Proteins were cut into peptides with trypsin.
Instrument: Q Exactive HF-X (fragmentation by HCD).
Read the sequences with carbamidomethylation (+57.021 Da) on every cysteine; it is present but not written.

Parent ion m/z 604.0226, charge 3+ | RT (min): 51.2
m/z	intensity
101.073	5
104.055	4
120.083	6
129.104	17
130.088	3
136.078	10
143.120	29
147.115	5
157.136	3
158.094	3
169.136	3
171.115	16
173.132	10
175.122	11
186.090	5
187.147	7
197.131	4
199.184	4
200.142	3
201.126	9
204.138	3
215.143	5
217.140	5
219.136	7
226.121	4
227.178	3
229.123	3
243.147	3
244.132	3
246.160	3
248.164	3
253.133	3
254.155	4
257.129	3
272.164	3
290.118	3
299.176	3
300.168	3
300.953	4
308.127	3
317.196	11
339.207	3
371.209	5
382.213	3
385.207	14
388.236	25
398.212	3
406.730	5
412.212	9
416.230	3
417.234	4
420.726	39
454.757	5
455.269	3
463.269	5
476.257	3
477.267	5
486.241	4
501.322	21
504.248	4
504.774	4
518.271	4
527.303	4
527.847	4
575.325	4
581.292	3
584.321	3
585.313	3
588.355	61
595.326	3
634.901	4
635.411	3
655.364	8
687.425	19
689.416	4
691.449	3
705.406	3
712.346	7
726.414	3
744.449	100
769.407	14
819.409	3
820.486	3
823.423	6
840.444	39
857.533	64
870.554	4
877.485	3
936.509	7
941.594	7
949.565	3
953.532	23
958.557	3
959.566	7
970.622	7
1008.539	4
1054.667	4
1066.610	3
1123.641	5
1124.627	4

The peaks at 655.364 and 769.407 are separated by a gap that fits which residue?
The spacing of 114.043 matches asparagine (N), whose residue mass is 114.043.

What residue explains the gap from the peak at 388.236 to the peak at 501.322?
Gap of 113.086 observed, consistent with residue mass 113.084 for leucine or isoleucine (L/I).

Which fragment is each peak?
175.122 → y1 +R
246.160 → y2 +A
317.196 → y3 +A
388.236 → y4 +A
501.322 → y5 +I
588.355 → y6 +S
687.425 → y7 +V
744.449 → y8 +G
857.533 → y9 +L
970.622 → y10 +I
243.147 → b2 +NK
300.168 → b3 +G
527.303 → b5 +NL
584.321 → b6 +G
655.364 → b7 +A
769.407 → b8 +N
385.207 → b8(2+)
840.444 → b9 +A
420.726 → b9(2+)
953.532 → b10 +I
477.267 → b10(2+)
1066.610 → b11 +L
1123.641 → b12 +G
158.094 → y1-17
371.209 → y4-17
226.121 → b2-17
823.423 → b9-17
412.212 → b9-17(2+)
936.509 → b10-17
143.120 → internal LG-28
171.115 → internal LG
173.132 → internal SI-28
186.090 → internal AN
199.184 → internal IL-28
201.126 → internal SI
227.178 → internal IL
244.132 → internal GVS
254.155 → internal SIA-18
257.129 → internal ANA
272.164 → internal SIA
299.176 → internal NAI

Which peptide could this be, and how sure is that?
NKGNLGANAILGVSIAAAR
ID confidence: almost certain
Other possibilities: n/a

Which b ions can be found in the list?
b2, b3, b5, b6, b7, b8, b9, b10, b11 and b12.